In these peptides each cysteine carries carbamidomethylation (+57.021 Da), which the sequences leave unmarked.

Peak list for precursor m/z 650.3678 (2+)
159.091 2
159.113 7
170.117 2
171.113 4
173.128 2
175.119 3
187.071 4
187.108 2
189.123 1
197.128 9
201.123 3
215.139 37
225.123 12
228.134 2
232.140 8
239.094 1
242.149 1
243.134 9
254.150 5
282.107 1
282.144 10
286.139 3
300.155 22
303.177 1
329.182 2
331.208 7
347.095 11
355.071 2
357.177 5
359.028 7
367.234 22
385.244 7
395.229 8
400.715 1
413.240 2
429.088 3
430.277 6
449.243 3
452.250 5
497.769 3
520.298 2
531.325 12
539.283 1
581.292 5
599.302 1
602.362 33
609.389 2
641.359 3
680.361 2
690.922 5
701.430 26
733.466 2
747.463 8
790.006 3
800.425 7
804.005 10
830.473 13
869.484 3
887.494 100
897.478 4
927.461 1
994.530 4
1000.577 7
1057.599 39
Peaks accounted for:
mz,ion
175.119,y1
232.140,y2
331.208,y3
430.277,y4
531.325,y5
602.362,y6
701.430,y7
830.473,y8
887.494,y9
1000.577,y10
1057.599,y11
243.134,b2
300.155,b3
413.240,b4
599.302,b6
869.484,y9-H2O
520.298,y11-H2O++
225.123,b2-H2O
282.144,b3-H2O
395.229,b4-H2O
452.250,b5-H2O
581.292,b6-H2O
680.361,b7-H2O
215.139,a2
385.244,a4
641.359,parent-H2O++
171.113,int(IG)
173.128,int(TV-CO)
187.071,int(GE)
201.123,int(TV)
228.134,int(GIG)
286.139,int(GEV)
357.177,int(GIGE)
Peptide call: EIGIGEVATVVGR, almost certain, 99%
Theoretical neutral mass: 1298.7194 Da
Matched intensity: 75%
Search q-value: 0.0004
Precursor neutral mass: 1298.721 Da

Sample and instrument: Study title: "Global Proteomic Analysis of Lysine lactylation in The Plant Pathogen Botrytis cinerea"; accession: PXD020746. Digestion enzyme: trypsin. The instrument in this experiment was Q Exactive HF; ions were fragmented by HCD.